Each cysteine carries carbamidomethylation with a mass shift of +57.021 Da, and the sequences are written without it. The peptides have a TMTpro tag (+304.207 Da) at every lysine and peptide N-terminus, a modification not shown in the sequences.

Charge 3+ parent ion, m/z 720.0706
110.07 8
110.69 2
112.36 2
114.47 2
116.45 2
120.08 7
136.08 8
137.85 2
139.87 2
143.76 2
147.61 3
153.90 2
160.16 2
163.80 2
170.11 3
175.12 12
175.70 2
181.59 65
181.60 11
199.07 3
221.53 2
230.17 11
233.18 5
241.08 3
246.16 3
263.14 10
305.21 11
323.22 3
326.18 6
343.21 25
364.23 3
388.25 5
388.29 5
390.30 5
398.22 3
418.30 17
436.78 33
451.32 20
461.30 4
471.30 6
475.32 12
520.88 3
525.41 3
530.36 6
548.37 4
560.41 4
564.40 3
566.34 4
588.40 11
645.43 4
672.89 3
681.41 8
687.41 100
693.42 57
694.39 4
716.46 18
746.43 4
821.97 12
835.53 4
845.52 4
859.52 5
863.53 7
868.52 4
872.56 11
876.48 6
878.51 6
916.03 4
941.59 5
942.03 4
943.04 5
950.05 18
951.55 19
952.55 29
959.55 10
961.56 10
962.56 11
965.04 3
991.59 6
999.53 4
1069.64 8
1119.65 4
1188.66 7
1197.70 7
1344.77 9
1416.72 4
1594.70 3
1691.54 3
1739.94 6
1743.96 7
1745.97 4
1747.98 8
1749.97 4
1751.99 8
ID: LGLQFQQS[Phospho]PKPAR - very strong
PTMs: phosphorylation on S8; Chemical formula: C82[13C]14H159N22[15N]4O27P; Error: -2.6 ppm; Cleavages seen: 11 of 12; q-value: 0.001; From protein: Cysteine and glycine-rich protein 3 (Csrp3, P50462); Taxon: Mus musculus; Observed mass: 2157.190 Da; Termini: one end was not made by the enzyme
Fragment matches:
prec-H3PO4^3: 687.41
y5^2: 436.78
y3: 343.21
b4: 716.46
b1: 418.30
y12-H3PO4^2: 821.97
y1: 175.12
b2: 475.32
y5: 872.56
intact tag: 305.21
b3: 588.40
y9-H3PO4: 1344.77
y7-H3PO4: 1069.64
imm F: 120.08
y8-H3PO4: 1197.70
b8-H3PO4: 1188.66
b5: 863.53
y3-NH3: 326.18
b6: 991.59
y6-H3PO4^2: 471.30
PK internal: 530.36
y6-H3PO4: 941.59
b10-H3PO4^2: 859.52
a1: 390.30
b7: 1119.65
a3: 560.41
a5: 835.53
b5-H2O: 845.52
y2: 246.16
y9-H3PO4^2: 672.89

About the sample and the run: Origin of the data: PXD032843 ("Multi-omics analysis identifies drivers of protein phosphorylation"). This sample is of Mus musculus origin. The sample: strain: Collaborative Cross strains (mixed in multiplex); material: heart; treatment: fasted 6 hours; extract: Fe-NTA phosphopeptide enrichment; multiplexed samples: male and female mice of 58 Collaborative Cross strains plus pooled reference. The peptides come from proteins digested with trypsin. Fragmentation was done with HCD.